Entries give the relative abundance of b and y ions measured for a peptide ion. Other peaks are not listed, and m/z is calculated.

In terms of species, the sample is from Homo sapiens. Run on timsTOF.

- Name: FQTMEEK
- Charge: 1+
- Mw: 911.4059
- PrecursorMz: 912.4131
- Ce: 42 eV
# Mass|RA|label
276.1343|52|b2
377.1819|69|b3
405.1980|100|y3
536.2385|75|y4
637.2650|42|b5
637.2861|98|y5
766.3076|42|b6
END

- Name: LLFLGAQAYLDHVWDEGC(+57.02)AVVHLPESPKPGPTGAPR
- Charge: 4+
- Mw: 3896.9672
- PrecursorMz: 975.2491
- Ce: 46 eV
# Mass|RA|label
374.2438|46|b3
645.8437|9|y13^2+
702.3857|100|y14^2+
752.4050|8|y8
770.9152|49|y15^2+
814.4822|28|b8
871.9487|17|b15^2+
964.9807|53|b17^2+
1078.5494|72|y21^2+
1229.1027|73|y23^2+
1290.6801|26|y13
1347.1663|50|y25^2+
END

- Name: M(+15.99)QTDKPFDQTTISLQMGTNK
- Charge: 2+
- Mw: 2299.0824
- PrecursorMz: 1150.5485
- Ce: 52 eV
# Mass|RA|label
550.2654|49|y5
620.2708|69|b5
678.3239|58|y6
791.4080|85|y7
878.4400|71|y8
979.4189|100|b8
1092.5718|34|y10
END

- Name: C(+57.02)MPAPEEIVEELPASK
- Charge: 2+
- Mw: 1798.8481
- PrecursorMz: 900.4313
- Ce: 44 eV
# Mass|RA|label
292.0784|62|b2
305.1819|61|y3
389.1312|67|b3
402.2347|58|y4
460.1683|84|b4
644.3614|53|y6
773.4039|100|y7
872.4724|59|y8
985.5565|21|y9
1114.5990|50|y10
1243.6416|52|y11
1340.6943|55|y12
1508.7843|53|y14
END

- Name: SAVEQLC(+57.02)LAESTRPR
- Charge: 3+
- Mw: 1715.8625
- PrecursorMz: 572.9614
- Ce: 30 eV
# Mass|RA|label
545.2771|100|y9^2+
601.8192|80|y10^2+
665.8484|95|y11^2+
730.3698|62|y12^2+
788.3607|47|b7
929.5163|44|y8
END

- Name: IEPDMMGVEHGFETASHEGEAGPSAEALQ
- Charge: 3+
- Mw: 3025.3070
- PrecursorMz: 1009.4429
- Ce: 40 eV
# Mass|RA|label
260.1605|9|y2
455.2137|13|b4
460.2402|40|y4
531.2773|42|y5
715.3621|40|y7
717.2946|23|b6
772.3835|61|y8
873.3845|30|b8
999.4221|74|b18^2+
1092.4541|71|b20^2+
1127.9727|100|b21^2+
1284.0443|65|b25^2+
1384.0841|55|b27^2+
1440.6262|25|b28^2+
END

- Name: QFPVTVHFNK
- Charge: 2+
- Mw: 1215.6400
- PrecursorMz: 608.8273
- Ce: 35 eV
# Mass|RA|label
261.1557|32|y2
408.2242|50|y3
472.2554|61|b4
545.2831|100|y4
644.3515|56|y5
745.3992|79|y6
844.4676|63|y7
941.5203|49|y8
956.4988|43|b8
1088.5887|37|y9
END

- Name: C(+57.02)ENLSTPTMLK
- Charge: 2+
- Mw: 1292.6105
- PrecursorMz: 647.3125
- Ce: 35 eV
# Mass|RA|label
391.2374|69|y3
492.2850|42|y4
517.2075|88|b4
589.3378|48|y5
690.3855|11|y6
777.4175|56|y7
890.5016|52|y8
903.3876|100|b8
1004.5445|31|y9
END

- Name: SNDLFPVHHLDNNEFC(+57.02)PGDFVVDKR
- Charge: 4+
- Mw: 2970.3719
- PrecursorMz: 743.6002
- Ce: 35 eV
# Mass|RA|label
317.1092|52|b3
430.1932|89|b4
468.2509|35|y8^2+
516.7773|100|y9^2+
517.3093|45|y4
616.3777|89|y5
695.3309|59|b12^2+
763.4461|58|y6
816.8737|77|b14^2+
878.4730|37|y7
910.4418|60|b8
935.4945|21|y8
1032.5472|63|y9
1100.0055|71|y18^2+
1192.5779|30|y10
1275.6117|14|b11
1339.6464|69|y11
END

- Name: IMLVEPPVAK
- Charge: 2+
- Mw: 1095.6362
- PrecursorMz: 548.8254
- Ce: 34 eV
# Mass|RA|label
245.1318|29|b2
358.2159|22|b3
414.2711|19|y4
457.2843|23|b4
511.3239|100|y5
640.3665|98|y6
739.4349|45|y7
852.5189|34|y8
END

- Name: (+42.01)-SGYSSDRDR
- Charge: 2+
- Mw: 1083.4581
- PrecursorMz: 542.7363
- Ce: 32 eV
# Mass|RA|label
290.1459|29|y2
350.1347|39|b3
437.1667|34|b4
446.2470|23|y3
639.2256|21|b6
648.3060|21|y5
735.3380|52|y6
795.3268|32|b7
898.4013|21|y7
910.3537|100|b8
955.4228|39|y8
END

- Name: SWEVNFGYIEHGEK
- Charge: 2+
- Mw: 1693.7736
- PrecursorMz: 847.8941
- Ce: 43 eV
# Mass|RA|label
274.1186|100|b2
333.1768|66|y3
403.1612|55|b3
470.2358|80|y4
502.2296|61|b4
599.2784|52|y5
712.3624|30|y6
763.3409|33|b6
875.4258|46|y7
932.4472|94|y8
1079.5156|46|y9
1193.5586|15|y10
1292.6270|90|y11
1419.6328|22|b12
END

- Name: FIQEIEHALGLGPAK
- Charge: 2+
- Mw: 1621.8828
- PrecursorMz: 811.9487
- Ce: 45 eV
# Mass|RA|label
315.2027|24|y3
372.2242|100|y4
389.2183|24|b3
518.2609|42|b4
542.3297|6|y6
631.3450|2|b5
655.4138|32|y7
726.4509|23|y8
760.3876|16|b6
863.5098|11|y9
897.4465|12|b7
968.4836|13|b8
992.5524|3|y10
1081.5676|13|b9
1105.6365|9|y11
1138.5891|16|b10
1234.6790|9|y12
1362.7375|7|y13
END